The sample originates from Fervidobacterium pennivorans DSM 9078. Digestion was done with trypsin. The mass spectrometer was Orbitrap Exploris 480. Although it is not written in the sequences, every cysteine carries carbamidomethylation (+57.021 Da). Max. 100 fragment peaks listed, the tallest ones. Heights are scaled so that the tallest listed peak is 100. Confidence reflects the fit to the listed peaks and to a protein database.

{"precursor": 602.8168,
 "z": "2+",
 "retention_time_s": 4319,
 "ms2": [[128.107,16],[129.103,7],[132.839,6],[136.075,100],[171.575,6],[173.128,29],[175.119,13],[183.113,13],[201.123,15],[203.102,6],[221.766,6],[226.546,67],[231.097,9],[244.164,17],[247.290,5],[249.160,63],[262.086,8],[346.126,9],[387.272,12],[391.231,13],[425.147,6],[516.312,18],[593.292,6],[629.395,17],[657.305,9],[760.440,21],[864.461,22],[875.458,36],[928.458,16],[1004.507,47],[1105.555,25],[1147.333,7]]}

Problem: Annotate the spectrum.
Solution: y1 175.119, y3 387.272, y4 516.312, y5 629.395, y6 760.440, y7 875.458, y8 1004.507, y9 1105.555, b2 201.123, b2-18 183.113, a2 173.128, int. TED 346.126

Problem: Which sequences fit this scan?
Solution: VTEDMLEVLR
Assignment confidence: very high, 99%
Other candidates: n/a

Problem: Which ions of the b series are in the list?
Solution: b2.

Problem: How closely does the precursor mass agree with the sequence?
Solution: Using the theoretical m/z of 602.8157, one obtains an error of +1.8 ppm.

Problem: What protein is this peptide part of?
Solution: Probable butyrate kinase (buk, H9UAE4), residues 87 to 96.